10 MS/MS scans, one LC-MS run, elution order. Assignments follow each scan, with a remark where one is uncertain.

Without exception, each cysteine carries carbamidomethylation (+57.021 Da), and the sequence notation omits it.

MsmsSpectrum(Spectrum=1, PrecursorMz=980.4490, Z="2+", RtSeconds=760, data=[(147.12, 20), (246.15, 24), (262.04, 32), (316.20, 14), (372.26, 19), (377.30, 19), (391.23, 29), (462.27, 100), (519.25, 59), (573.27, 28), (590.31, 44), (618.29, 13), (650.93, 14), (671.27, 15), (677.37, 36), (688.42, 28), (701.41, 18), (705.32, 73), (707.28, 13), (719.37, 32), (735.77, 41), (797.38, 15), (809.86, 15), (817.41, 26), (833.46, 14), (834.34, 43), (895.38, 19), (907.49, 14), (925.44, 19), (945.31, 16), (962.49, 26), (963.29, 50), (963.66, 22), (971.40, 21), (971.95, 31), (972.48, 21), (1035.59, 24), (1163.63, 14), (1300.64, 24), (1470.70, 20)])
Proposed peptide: M(ox)TFYEYFKEM(ox)ADPKK (low, 55%) / other (low, 45%)
Precursor neutral mass: 1958.883 Da
Fragment ions:
147.12 y1
372.26 y3
671.27 b5-NH3
688.42 y6-NH3 or b5
701.41 y11 2+
705.32 y6
817.41 y7-NH3
833.46 b6-H2O
834.34 y7
962.49 y8
971.40 precursor-H2O 2+

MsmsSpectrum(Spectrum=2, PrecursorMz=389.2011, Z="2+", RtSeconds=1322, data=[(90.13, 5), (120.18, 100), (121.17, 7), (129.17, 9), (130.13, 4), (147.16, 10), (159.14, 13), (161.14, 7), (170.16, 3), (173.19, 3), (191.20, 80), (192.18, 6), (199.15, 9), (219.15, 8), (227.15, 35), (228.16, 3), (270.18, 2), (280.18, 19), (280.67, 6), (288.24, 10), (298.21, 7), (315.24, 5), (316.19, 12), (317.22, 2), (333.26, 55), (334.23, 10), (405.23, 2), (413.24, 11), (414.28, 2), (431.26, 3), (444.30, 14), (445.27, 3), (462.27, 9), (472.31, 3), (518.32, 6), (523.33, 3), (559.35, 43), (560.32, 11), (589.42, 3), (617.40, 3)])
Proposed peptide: unknown
Precursor neutral mass: 776.388 Da

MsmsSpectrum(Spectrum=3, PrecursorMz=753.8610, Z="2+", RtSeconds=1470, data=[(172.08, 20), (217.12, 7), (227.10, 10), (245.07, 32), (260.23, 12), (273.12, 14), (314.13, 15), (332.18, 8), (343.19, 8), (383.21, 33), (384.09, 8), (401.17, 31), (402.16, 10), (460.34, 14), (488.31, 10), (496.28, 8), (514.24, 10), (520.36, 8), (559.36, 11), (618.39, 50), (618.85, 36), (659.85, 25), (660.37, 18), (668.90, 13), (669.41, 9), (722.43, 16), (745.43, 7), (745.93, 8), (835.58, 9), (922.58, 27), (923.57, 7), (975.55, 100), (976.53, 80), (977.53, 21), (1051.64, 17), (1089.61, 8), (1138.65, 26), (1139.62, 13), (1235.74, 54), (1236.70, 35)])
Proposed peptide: DESSIPNMISQSAK (fairly high, 90%)
Mods: none | Calculated mass: 1505.7032 Da | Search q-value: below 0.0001 | Precursor neutral mass: 1505.707 Da
Fragment ions:
217.12 a2
227.10 b2-H2O
245.07 b2
314.13 b3-H2O
332.18 b3
401.17 b4-H2O
402.16 b4-H2O 13C
488.31 y9 2+
514.24 b5-H2O
520.36 y5
975.55 y9
976.53 y9 13C

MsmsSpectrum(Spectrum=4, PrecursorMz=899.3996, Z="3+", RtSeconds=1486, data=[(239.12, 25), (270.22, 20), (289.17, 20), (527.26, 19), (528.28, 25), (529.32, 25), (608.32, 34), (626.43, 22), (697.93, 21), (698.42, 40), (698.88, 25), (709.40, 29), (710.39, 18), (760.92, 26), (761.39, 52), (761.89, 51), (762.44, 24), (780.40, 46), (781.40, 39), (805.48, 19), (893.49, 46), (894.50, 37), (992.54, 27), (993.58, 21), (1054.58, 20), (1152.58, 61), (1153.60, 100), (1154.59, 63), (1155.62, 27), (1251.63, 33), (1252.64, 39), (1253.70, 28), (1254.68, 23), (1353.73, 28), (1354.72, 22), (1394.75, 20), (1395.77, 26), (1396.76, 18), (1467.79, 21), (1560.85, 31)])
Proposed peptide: no reliable match
Precursor neutral mass: 2695.177 Da

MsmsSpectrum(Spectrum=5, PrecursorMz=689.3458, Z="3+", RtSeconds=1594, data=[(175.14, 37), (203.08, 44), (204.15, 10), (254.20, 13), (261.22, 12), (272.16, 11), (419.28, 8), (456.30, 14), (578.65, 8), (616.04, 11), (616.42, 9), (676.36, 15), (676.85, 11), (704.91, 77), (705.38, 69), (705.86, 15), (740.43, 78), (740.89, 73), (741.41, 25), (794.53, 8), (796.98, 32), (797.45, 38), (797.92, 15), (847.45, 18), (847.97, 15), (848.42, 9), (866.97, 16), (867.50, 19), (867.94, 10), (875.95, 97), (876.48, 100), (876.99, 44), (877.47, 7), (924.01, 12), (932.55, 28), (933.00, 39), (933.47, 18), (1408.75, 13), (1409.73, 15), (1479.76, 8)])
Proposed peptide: AMIGTLAGGGASERPFMSAGGK (high, 99%)
Mods: none | Calculated mass: 2065.0085 Da | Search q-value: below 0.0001 | Precursor neutral mass: 2065.016 Da
Fragment ions:
175.14 a2
203.08 b2
261.22 y3
419.28 y5
456.30 b5-H2O
676.36 y14 2+ or b15-H2O 2+
704.91 y15 2+
740.43 y16 2+
794.53 y8
796.98 y17 2+
847.45 y18 2+
866.97 y19-H2O 2+
875.95 y19 2+
1408.75 y15
1479.76 y16

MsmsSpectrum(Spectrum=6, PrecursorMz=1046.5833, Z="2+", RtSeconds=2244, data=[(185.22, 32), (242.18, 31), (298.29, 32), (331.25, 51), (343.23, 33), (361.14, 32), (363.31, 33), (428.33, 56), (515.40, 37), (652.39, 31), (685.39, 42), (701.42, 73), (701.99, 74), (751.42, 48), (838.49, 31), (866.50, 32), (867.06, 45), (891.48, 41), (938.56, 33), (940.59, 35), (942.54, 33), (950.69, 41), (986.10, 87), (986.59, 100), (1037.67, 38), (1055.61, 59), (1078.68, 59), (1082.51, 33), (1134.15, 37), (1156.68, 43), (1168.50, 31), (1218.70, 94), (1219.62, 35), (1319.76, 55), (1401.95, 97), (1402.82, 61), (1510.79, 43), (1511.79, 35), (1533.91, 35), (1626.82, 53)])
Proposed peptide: VNFTGGDPLIQHQAVALLAK (fairly high, 90%)
Mods: none | Calculated mass: 2091.1477 Da | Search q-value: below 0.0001 | Precursor neutral mass: 2091.152 Da
Fragment ions:
331.25 y3
343.23 b3-H2O
361.14 b3
515.40 y5
685.39 y7
701.42 y13 2+
866.50 y17 2+
950.69 y9
1037.67 precursor-H2O 2+
1078.68 y10
1401.95 y13
1402.82 y13 13C

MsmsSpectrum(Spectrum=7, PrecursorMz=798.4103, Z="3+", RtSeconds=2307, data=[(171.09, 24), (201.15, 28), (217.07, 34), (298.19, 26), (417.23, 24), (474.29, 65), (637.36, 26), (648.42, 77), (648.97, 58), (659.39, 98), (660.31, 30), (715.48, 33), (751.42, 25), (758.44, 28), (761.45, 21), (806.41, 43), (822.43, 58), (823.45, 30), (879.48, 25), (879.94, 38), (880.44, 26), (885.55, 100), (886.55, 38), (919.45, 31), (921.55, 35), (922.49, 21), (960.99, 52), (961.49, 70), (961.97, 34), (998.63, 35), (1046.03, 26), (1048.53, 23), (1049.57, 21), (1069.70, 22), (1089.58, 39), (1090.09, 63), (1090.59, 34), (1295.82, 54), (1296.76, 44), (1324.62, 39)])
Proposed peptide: unassigned
Precursor neutral mass: 2392.209 Da

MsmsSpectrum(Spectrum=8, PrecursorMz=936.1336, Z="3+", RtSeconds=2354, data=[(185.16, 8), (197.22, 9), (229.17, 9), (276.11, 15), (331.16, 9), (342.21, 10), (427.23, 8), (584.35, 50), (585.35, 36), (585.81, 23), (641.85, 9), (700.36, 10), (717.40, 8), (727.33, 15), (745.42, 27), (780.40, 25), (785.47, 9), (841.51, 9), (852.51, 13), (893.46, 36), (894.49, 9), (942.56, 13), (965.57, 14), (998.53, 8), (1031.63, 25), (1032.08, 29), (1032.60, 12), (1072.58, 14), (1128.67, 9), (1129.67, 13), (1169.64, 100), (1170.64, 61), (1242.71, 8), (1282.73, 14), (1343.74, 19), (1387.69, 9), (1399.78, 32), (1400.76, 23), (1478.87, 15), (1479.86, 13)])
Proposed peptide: LDSASDGVPGVSQDPVLPGETFQYSLK (fairly high, 90%)
Mods: none | Calculated mass: 2805.3709 Da | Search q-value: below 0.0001 | Precursor neutral mass: 2805.379 Da
Fragment ions:
229.17 b2
641.85 y11 2+
717.40 a8
727.33 b8-H2O
745.42 b8
785.47 y6
852.51 y15-H2O 2+
998.53 b11
1031.63 y19 2+
1072.58 y9
1169.64 y10
1170.64 y10 13C
1282.73 y11
1478.87 y13
1479.86 y13 13C

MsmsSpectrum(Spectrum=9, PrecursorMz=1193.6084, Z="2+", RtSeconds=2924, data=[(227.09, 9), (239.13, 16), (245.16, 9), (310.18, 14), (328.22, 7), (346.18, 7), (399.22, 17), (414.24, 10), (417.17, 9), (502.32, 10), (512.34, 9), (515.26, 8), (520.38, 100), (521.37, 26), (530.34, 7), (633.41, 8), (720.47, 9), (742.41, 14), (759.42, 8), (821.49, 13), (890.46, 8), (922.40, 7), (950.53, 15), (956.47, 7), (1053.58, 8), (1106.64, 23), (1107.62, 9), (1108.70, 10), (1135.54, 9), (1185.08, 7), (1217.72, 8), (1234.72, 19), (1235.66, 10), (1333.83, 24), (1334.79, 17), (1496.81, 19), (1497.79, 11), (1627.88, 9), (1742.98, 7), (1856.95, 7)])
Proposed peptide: MLTALNDMYVQGVETSIPLYK (high, 99%)
Mods: none | Calculated mass: 2385.1960 Da | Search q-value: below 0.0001 | Precursor neutral mass: 2385.202 Da
Fragment ions:
227.09 b2-H2O
245.16 b2
310.18 y2
328.22 b3-H2O
346.18 b3
399.22 b4-H2O
417.17 b4
502.32 a5 or y4-H2O
512.34 b5-H2O
520.38 y4
521.37 y4 13C
530.34 b5
633.41 y5
720.47 y6
742.41 b7-NH3
759.42 b7
821.49 y7
890.46 b8
950.53 y8
1053.58 b9
1106.64 y10
1107.62 y10 13C
1135.54 b10-NH3
1217.72 y11-NH3
1234.72 y11
1235.66 y11 13C
1333.83 y12
1334.79 y12 13C
1496.81 y13
1497.79 y13 13C
1627.88 y14
1742.98 y15
1856.95 y16

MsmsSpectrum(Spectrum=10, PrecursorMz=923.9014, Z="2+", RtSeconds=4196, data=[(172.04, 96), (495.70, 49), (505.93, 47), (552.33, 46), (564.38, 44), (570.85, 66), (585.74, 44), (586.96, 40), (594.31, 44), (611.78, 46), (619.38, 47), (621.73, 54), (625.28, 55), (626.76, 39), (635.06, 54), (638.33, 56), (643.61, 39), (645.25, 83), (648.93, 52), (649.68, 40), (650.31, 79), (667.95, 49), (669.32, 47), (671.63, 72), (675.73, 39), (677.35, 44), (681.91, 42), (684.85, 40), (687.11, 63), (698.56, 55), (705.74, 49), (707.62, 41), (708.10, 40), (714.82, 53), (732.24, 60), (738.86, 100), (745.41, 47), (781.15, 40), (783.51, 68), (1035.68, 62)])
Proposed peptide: unassigned
Precursor neutral mass: 1845.788 Da

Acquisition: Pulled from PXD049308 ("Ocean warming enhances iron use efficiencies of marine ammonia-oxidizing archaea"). The sample under study is from Nitrosopumilus maritimus SCM1. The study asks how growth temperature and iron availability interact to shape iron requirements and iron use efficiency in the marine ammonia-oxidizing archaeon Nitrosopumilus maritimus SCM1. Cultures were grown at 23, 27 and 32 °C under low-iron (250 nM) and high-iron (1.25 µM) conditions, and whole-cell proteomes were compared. The sample: strain: SCM1; material: whole cells; medium: trace metal clean medium with 1 mM ammonia. The protein sample was treated with trypsin for digestion. The instrument used was Orbitrap Fusion. Fragments were measured at unit resolution, so match them within 0.5 m/z.